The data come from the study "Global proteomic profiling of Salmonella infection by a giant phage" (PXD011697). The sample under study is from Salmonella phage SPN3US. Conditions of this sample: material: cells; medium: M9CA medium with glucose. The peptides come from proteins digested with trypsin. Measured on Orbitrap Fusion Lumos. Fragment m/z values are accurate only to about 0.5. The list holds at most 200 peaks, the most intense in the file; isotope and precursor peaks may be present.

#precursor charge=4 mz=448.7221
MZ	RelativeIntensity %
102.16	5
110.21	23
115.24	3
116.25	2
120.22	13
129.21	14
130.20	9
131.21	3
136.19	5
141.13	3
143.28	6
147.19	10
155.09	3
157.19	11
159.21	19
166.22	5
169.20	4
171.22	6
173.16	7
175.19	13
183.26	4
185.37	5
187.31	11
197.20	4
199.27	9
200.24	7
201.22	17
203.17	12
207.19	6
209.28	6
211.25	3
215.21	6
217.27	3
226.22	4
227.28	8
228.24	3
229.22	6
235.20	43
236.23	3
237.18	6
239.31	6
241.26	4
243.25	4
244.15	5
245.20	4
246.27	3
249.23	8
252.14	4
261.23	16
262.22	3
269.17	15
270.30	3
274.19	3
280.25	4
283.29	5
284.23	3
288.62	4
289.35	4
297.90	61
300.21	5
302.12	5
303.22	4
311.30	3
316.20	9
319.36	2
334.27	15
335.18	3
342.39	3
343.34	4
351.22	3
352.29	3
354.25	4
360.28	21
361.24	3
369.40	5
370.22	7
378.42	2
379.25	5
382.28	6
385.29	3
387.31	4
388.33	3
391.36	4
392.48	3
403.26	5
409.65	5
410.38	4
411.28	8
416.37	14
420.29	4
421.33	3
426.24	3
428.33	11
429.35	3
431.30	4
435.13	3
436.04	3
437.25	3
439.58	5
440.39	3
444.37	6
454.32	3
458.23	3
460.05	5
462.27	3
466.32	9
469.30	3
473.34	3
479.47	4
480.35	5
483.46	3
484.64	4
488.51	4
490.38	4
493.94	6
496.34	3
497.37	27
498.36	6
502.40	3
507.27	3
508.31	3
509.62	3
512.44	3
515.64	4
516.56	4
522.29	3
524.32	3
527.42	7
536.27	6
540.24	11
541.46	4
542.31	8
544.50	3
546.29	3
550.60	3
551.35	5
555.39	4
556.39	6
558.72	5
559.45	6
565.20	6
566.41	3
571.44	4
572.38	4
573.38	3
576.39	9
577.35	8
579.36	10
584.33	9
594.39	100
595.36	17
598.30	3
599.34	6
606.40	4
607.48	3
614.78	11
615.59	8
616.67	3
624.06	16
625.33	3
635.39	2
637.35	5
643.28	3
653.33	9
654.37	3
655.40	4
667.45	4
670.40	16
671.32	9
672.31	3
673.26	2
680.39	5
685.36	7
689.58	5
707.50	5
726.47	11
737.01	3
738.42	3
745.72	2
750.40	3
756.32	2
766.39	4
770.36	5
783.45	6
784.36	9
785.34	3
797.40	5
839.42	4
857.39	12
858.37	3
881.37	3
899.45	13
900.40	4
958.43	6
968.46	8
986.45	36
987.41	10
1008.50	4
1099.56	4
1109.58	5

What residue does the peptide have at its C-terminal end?
K, lysine.

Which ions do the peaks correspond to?
110.21 = H immonium | 129.21 = y1-H2O | 147.19 = y1 | 159.21 = a2 | 187.31 = b2 | 261.23 = y2 | 297.90 = y5(2+) | 360.28 = y3 | 361.24 = y3 M+1 | 416.37 = y11(3+) | 497.37 = y4 | 498.36 = y4 M+1 | 576.39 = y5-H2O | 594.39 = y5 | 595.36 = y5 M+1 | 624.06 = y11(2+) | 707.50 = y6 | 784.36 = b7 | 785.34 = b7 M+1 | 1109.58 = y10

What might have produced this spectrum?
VSDIMHTGDEIPHVNK (almost certain)

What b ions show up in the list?
b2 and b7.

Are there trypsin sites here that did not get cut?
Zero.

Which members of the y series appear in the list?
y1, y2, y3, y4, y5, y6, y10 and y11.

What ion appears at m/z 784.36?
That's b7 at m/z 784.36, in other words the first 7 residues (VSDIMHT), charge 1+.